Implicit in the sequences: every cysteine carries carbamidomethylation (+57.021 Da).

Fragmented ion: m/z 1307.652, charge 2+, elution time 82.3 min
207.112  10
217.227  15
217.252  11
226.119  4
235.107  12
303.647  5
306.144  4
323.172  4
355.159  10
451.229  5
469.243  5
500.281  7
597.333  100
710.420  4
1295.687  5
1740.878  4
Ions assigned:
| m/z | ion |
|---|---|
| 500.281 | y4 |
| 597.333 | y5 |
| 710.420 | y6 |
| 1295.687 | y11 |
| 235.107 | b2 |
| 306.144 | b3 |
| 207.112 | a2 |
| 226.119 | internal QP |
| 323.172 | internal PPQ |
| 355.159 | internal PQE |
| 451.229 | internal PPQQ |
Best match: SFAQPQESTTLESQLEQLPPQQK (high)
Mods: none
Elemental formula: C113H180N30O41
Explained intensity: 80%
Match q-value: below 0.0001
Taxon: Streptococcus mutans
Neutral mass: 2613.289 Da
Order taken from the database: S1-F2, Q4-E12, S13-Q17, P20-K23

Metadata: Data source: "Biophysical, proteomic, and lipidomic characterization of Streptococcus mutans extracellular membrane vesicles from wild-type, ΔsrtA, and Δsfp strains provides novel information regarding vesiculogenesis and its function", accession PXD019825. Origin (species): Streptococcus mutans serotype C. The digesting enzyme was trypsin. MS used: Q Exactive HF.